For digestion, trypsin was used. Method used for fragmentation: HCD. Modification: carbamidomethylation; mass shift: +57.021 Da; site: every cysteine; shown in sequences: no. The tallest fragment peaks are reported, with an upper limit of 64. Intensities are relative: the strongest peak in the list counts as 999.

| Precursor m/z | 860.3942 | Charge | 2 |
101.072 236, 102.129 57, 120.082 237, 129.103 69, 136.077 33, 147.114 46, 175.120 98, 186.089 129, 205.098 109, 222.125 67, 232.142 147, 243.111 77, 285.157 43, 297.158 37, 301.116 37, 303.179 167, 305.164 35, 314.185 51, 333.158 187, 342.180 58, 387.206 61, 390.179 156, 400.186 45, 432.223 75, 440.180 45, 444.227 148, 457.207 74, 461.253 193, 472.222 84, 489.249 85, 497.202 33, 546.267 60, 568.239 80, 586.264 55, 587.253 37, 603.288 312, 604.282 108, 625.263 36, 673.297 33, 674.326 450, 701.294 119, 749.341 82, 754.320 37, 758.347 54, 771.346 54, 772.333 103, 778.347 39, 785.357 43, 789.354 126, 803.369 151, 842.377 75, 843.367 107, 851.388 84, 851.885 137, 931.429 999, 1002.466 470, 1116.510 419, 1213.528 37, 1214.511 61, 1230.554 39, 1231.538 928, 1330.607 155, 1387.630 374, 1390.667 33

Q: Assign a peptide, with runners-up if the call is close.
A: FGQGVDNAAGQ(deam)AGNEAGR
Posterior probability: 99%

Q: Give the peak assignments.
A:
101.07 → immonium Q
120.08 → immonium F
175.12 → y1
186.09 → internal-GQ
205.10 → b2
232.14 → y2
243.11 → internal-GQG
285.16 → internal-QGV
301.12 → internal-DNA
303.18 → y3
305.16 → a3
333.16 → b3
342.18 → internal-GQGV
390.18 → b4
400.19 → internal-QGVD
432.22 → y4
461.25 → a5
472.22 → b5-NH3
489.25 → b5
546.27 → y5
586.26 → b6-H2O
587.25 → b6-NH3
603.29 → y6
604.28 → b6
674.33 → y7
701.29 → b7-NH3
749.34 → y16-H2O²⁺
758.35 → y16²⁺
771.35 → b8-H2O
772.33 → b8-NH3
778.35 → y17-NH3²⁺
785.36 → y8-H2O
789.35 → b8
803.37 → y8
842.38 → b9-H2O
843.37 → b9-NH3
851.39 → parent-H2O²⁺
851.89 → parent-NH3²⁺
931.43 → y10
1002.47 → y11
1116.51 → y12
1213.53 → y13-H2O
1214.51 → y13-NH3
1231.54 → y13
1330.61 → y14
1387.63 → y15

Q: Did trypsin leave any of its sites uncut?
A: None present.